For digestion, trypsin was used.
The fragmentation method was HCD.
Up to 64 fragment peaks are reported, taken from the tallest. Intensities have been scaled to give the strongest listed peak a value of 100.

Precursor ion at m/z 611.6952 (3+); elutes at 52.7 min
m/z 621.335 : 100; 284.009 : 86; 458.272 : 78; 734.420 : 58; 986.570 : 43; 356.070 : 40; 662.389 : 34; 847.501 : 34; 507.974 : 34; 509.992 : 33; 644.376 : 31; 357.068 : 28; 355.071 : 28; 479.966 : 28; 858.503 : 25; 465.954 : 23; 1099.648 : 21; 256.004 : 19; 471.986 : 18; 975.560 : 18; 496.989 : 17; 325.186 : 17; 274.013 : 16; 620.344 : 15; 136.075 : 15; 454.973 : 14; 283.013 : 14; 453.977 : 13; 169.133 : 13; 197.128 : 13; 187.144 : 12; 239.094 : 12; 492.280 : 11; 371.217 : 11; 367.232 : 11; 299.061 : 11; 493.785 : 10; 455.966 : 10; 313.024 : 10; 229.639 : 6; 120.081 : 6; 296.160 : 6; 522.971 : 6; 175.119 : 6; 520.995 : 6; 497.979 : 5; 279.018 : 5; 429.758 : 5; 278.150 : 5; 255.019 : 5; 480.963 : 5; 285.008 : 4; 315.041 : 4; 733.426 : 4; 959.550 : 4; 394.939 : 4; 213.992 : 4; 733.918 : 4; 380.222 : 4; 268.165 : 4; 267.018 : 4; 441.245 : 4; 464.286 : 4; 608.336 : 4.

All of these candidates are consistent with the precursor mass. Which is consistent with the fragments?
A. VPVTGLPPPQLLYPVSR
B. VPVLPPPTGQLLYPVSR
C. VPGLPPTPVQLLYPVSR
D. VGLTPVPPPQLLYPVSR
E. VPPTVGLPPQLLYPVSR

C

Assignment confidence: 98%
Assigned peaks: 621.335 y5+, 458.272 y4+, 734.420 y6+, 986.570 b10+, 662.389 b7+, 847.501 y7+, 644.376 b7-H2O+, 858.503 b9+, 1099.648 b11+, 975.560 y8+, 325.186 internal PVQ, 136.075 Imm-Y, 169.133 a2+, 197.128 b2+, 492.280 internal PPTPV, 367.232 b4+, 229.639 y4++, 296.160 internal PPT, 175.119 y1+, 278.150 internal PPT-H2O, 733.918 y13++, 268.165 internal PGL, 441.245 y4-NH3+, 464.286 b5+